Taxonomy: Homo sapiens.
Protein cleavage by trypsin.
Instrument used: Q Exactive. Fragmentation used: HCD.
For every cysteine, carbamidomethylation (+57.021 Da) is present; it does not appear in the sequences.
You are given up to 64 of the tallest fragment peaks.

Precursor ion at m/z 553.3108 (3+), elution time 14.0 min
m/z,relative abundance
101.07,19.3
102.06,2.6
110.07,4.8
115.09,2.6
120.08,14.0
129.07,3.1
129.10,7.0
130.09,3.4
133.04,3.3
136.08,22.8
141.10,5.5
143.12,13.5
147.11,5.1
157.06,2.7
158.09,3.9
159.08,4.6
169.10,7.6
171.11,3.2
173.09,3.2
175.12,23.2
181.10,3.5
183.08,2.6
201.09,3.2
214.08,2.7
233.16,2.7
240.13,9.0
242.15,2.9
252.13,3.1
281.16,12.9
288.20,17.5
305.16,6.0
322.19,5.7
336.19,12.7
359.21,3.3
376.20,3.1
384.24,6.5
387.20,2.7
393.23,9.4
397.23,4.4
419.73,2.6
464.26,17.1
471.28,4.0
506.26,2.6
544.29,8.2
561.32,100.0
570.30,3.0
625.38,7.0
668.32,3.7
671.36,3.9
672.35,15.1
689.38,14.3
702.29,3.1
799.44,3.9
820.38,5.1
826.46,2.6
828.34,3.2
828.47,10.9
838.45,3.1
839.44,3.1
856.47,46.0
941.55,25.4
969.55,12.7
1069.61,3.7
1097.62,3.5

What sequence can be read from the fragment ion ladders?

The precursor, m/z 553.3108 with charge state 3+, has neutral mass 1656.911 Da.

y series | from C-terminus | start H2O + H+ (19.018):
y1 175.12: +156.10 = R
y2 322.19: +147.07 = F
y3 393.23: +71.04 = A
y4 464.26: +71.03 = A
y5 561.32: +97.06 = P
y6 689.38: +128.06 = Q
What is left from the last y ion to MH+: 968.54 = a stretch of undetermined residues

b ions in order from the N-terminus, measured from a proton (1.007):
b(n) 384.24: +383.23 = a stretch of undetermined residues
b(n) 625.38: +241.14 = possibly L/I + Q
b(n) 799.44: +174.06 = possibly S + S
b(n) 856.47: +57.03 = G
b(n) 969.55: +113.08 = L/I
b(n) 1097.62: +128.07 = Q

These singly charged ions give only part of the sequence: {383.23}{241.14}{174.06}GLQPAAFR. L stands for leucine or isoleucine, which have the same mass.

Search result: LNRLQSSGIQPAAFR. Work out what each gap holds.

Gap 383.23 -> LNR (383.228)
Gap 241.14 -> LQ (241.143)
Gap 174.06 -> SS (174.064)
The whole peptide comes to 1656.906 Da, against 1656.911 measured.

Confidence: almost certain
Fragment matches: {"175.12": "y1", "322.19": "y2", "393.23": "y3", "464.26": "y4", "561.32": "y5", "281.16": "y5++", "689.38": "y6", "384.24": "b3", "625.38": "b5", "799.44": "b7", "856.47": "b8", "969.55": "b9", "1097.62": "b10", "158.09": "y1-NH3", "305.16": "y2-NH3", "376.20": "y3-NH3", "544.29": "y5-NH3", "672.35": "y6-NH3", "838.45": "b8-H2O", "839.44": "b8-NH3", "419.73": "b8-H2O++", "828.47": "a8", "941.55": "a9", "1069.61": "a10", "141.10": "internal PA-CO", "143.12": "internal GI-CO", "169.10": "internal PA", "171.11": "internal GI", "240.13": "internal PAA", "242.15": "internal LQ", "387.20": "internal PAAF", "101.07": "immonium Q", "120.08": "immonium F"}